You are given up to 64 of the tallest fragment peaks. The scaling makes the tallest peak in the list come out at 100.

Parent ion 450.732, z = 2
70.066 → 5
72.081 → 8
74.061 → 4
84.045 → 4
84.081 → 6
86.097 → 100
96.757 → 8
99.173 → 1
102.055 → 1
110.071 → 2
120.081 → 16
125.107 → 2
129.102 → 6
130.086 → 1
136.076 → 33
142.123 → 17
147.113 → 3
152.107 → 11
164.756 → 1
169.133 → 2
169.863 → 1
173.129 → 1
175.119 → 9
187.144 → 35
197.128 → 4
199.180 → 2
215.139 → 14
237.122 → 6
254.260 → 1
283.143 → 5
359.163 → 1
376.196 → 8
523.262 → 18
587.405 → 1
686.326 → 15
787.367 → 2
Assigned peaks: 175.119 = y1 +R | 376.196 = y3 +NS | 523.262 = y4 +F | 686.326 = y5 +Y | 787.367 = y6 +T | 215.139 = b2 +LT | 359.163 = y3-17 | 197.128 = b2-18 | 187.144 = a2 | 74.061 = immonium T | 86.097 = immonium L/I | 120.081 = immonium F | 136.076 = immonium Y
Interpretation: LTYFNSR
Estimated confidence: 0.99
Theoretical neutral mass: 899.4501 Da | Intensity explained: 73% | Precursor neutral mass: 899.449 Da | Residues whose order the peaks leave open: N5-S6

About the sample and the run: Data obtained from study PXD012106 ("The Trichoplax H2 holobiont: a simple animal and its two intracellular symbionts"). The analysed material came from Trichoplax sp. H2. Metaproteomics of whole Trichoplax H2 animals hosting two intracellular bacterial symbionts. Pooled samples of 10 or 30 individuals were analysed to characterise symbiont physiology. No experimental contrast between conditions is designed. Digestion enzyme: trypsin. The fragmentation method was HCD, and the measurements were made on Q Exactive.